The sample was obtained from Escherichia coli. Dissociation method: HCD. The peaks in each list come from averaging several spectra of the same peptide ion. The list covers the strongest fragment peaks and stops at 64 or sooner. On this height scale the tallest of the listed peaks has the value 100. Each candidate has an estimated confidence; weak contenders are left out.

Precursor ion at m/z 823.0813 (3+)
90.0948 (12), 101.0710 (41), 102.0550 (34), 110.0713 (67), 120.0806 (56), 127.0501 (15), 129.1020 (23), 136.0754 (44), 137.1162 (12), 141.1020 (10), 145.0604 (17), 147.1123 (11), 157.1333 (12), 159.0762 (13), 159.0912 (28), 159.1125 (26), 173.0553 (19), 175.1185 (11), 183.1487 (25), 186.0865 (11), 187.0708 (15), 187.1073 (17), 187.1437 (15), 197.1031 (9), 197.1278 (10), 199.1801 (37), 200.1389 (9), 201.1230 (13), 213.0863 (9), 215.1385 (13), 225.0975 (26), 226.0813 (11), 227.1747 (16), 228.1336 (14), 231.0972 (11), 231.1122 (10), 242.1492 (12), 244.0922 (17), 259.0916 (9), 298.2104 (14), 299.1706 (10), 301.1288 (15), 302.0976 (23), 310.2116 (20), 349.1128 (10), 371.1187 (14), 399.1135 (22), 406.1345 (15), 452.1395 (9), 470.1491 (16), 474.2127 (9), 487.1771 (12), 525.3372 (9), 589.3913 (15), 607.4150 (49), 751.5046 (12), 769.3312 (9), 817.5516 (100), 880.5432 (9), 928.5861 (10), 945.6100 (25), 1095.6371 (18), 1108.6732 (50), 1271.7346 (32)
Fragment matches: 173.0553 b2, 302.0976 b3, 487.1771 b5, 159.0762 y1-NH3, 399.1135 b4-NH3, 470.1491 b5-NH3, 145.0604 a2, 299.1706 int NAL, 310.2116 int PLV, 101.0710 Imm-Q, 102.0550 Imm-E, 110.0713 Imm-H, 120.0806 Imm-F, 136.0754 Imm-Y
Best candidate: N[+0.9840]GENALAFYSHYYQPLPLVLR[+0.9840]
ID confidence: low, 60%